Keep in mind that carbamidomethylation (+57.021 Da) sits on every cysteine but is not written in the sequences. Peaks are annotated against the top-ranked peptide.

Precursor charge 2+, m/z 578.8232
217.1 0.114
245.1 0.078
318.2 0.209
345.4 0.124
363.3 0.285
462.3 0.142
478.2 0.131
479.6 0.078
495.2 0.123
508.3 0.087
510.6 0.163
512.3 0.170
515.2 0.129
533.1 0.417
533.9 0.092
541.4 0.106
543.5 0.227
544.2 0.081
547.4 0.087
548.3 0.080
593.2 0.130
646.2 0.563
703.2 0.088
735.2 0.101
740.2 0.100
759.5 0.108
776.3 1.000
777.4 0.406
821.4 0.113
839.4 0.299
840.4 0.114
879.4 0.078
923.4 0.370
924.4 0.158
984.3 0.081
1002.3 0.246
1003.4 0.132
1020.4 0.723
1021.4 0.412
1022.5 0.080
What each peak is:
b(2)-NH3	217.1
y(2)	318.2
b(3)-H2O	363.3
y(7)^2+	462.3
b(4)	478.2
b(5)	593.2
b(6)	740.2
y(6)	776.3
y(6) M+1	777.4
b(7)-H2O	821.4
b(7)	839.4
b(7) M+1	840.4
y(7)	923.4
y(7) M+1	924.4
y(8)	1020.4
y(8) M+1	1021.4
Sequence: K[+8.0142]PFPDFVYK[+8.0142]
Probability: 0.99
Other possibilities: none close
Chemical formula: C46[13C]12H81N7[15N]4O13; Precursor mass error: +1.7 ppm; Source protein: Dihydropyrimidinase-related protein 2 (DPYSL2, Q16555); Protein's organism: Homo sapiens; Order not fixed by the main ion series: Y8-K9

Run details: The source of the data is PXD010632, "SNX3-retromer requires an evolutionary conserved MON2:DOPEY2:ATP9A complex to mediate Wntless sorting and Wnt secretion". The sample was prepared from Homo sapiens. The study identifies interaction partners of the retromer-associated sorting nexin SNX3 in human cells to understand how SNX3-retromer sorts the Wnt chaperone Wntless. GFP, GFP-SNX3 and GFP-SNX12 expressing RPE-1 cells were SILAC-labelled, immunoisolated with GFP traps, pooled and analysed together in one multiplexed LC-MS/MS dataset. The sample: strain: RPE-1; material: cell lysate; extract: GFP nanotrap immunoprecipitation; silac channels: GFP (light), GFP-SNX3 (medium), GFP-SNX12 (heavy). Protease: trypsin. Tandem mass spectra were obtained on LTQ Orbitrap Velos by means of CID fragmentation. Fragments were measured at unit resolution, so match them within 0.5 m/z.